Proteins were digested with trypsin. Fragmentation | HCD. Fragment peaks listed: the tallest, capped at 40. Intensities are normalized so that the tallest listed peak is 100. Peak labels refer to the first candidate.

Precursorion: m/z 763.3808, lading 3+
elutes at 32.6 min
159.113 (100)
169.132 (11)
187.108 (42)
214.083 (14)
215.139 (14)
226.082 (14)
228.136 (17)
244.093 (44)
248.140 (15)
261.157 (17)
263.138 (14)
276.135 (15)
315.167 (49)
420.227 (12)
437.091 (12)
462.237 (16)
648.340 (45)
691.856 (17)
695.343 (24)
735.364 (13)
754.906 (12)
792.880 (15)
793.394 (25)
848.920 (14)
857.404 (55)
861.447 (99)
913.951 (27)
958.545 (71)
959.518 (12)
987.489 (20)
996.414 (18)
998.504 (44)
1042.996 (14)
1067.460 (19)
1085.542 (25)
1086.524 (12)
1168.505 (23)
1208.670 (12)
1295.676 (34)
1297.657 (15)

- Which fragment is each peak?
  159.113 a2; 187.108 b2; 228.136 internal VQ; 248.140 internal QF-CO; 261.157 internal FL; 276.135 internal QF; 315.167 b3; 462.237 b4; 648.340 y11++; 691.856 y12++; 735.364 y13++; 792.880 y14++; 857.404 y15++; 861.447 y7; 913.951 y16++; 987.489 y17++; 998.504 y8; 1042.996 y18-NH3++; 1085.542 y9; 1295.676 y11

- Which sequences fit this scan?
  SVQFLEDSSPLSHPIRPESY
Estimated confidence: 0.99

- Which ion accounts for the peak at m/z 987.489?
  The peak at m/z 987.489 is the ion y17++, which here means the last 17 residues (FLEDSSPLSHPIRPESY), charge 2+.

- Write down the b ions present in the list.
  b2, b3 and b4.

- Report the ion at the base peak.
  The m/z 159.113 peak is a2, meaning the first 2 residues (SV), charge 1+, minus CO.

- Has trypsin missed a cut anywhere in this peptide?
  There are none.